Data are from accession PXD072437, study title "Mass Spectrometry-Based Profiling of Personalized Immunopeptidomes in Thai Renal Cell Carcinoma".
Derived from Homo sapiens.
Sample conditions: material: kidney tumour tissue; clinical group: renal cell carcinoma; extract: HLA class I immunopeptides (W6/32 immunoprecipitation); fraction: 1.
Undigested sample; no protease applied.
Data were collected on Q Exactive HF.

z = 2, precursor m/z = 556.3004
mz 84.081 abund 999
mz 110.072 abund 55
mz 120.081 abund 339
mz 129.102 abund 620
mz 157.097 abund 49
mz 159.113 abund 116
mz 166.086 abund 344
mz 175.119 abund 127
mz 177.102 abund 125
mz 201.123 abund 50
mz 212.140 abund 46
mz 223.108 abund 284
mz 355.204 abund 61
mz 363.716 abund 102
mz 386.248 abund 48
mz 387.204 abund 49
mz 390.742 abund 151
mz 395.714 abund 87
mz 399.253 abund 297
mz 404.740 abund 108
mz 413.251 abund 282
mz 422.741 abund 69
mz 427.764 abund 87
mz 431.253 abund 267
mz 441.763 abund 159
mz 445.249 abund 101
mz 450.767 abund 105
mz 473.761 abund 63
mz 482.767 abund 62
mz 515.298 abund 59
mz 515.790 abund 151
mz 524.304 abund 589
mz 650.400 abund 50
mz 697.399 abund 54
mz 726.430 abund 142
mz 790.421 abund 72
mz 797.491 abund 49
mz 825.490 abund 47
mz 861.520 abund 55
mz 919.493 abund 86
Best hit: KTRKM[+15.9949]EVGF
Confidence: confident
Modified residues: oxidation on M5
Formula: C48H82N14O14S
Calculated mass: 1110.5856 Da
Intensity explained: 50%
Bond coverage: 4 of 8
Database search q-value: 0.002
Species: Homo sapiens
Neutral mass: 1110.586 Da
Residues whose order the peaks leave open: K1-R3, K4-E6
Assigned peaks: 166.086 y1; 223.108 y2; 386.248 b3; 790.421 b6; 395.714 b6^2+; 445.249 b7^2+; 473.761 b8^2+; 919.493 y8-CH4SO; 212.140 b2-H2O; 726.430 b6-CH4SO; 387.204 b6-NH3^2+; 825.490 b7-CH4SO; 524.304 prec-CH4SO^2+; 84.081 immonium K-NH3; 120.081 immonium F